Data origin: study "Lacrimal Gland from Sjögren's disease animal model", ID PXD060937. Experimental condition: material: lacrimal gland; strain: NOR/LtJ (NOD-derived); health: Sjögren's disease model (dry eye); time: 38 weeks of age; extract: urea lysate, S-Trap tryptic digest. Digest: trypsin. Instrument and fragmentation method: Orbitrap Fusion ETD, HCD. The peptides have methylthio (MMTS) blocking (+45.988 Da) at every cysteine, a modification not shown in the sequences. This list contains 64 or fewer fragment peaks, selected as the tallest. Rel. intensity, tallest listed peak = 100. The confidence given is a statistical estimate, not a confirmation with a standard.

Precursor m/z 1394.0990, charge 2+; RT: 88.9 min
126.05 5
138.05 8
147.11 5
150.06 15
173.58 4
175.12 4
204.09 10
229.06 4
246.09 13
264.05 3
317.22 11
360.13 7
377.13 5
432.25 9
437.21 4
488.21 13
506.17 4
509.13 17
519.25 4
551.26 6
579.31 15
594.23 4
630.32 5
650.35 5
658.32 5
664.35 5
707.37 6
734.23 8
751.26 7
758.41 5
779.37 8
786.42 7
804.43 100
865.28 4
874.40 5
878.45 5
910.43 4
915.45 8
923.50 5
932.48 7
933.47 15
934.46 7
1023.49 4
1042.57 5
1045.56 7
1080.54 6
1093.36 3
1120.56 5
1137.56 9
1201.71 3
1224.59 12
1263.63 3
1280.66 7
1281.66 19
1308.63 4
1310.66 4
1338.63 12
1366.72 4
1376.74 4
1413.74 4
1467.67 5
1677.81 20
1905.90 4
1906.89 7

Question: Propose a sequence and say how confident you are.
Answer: NMNCIEMGGNPLENSGFEPGAFDGLK [confident]

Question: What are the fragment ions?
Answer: 147.11 = y(1); 229.06 = b(2)-NH3; 246.09 = b(2); 264.05 = internal NC; 317.22 = y(3); 360.13 = b(3); 377.13 = internal NCI; 432.25 = y(4); 488.21 = internal PGAFD; 506.17 = internal NCIE; 509.13 = b(4); 579.31 = y(5); 650.35 = y(6); 707.37 = y(7); 734.23 = b(6)-NH3; 751.26 = b(6); 786.42 = y(8)-H2O; 804.43 = y(8); 865.28 = b(7)-NH3; 915.45 = y(9)-H2O; 933.47 = y(9); 1080.54 = y(10); 1093.36 = b(10)-NH3; 1137.56 = y(11); 1224.59 = y(12); 1338.63 = y(13); 1467.67 = y(14); 1677.81 = y(16); 1905.90 = y(19); 1906.89 = y(19) isotope